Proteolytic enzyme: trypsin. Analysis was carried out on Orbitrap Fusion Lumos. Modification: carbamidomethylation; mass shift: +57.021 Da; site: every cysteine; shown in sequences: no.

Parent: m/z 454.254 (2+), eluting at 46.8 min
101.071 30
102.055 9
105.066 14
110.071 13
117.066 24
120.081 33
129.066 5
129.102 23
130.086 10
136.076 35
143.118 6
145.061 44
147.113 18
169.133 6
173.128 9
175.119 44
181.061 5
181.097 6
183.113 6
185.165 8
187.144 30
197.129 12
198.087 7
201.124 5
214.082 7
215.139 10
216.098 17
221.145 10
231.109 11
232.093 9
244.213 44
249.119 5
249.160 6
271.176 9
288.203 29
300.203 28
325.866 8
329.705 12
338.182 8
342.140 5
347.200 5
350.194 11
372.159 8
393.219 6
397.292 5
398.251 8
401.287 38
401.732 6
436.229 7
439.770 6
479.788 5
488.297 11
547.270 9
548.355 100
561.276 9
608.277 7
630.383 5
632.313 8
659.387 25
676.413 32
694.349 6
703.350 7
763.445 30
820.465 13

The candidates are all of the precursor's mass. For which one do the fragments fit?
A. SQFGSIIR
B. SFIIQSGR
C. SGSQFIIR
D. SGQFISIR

C, SGSQFIIR.

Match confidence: confident
Ions assigned:
ion	m/z
immonium Q	101.071
a2	117.066
immonium F	120.081
b2	145.061
y1	175.119
SQ-H2O internal	198.087
b3-H2O	214.082
SQ internal	216.098
b3	232.093
y2-NH3	271.176
y2	288.203
b4-H2O	342.140
y3	401.287
y7-H2O++	401.732
y4	548.355
y5-NH3	659.387
y5	676.413
y6	763.445
y7	820.465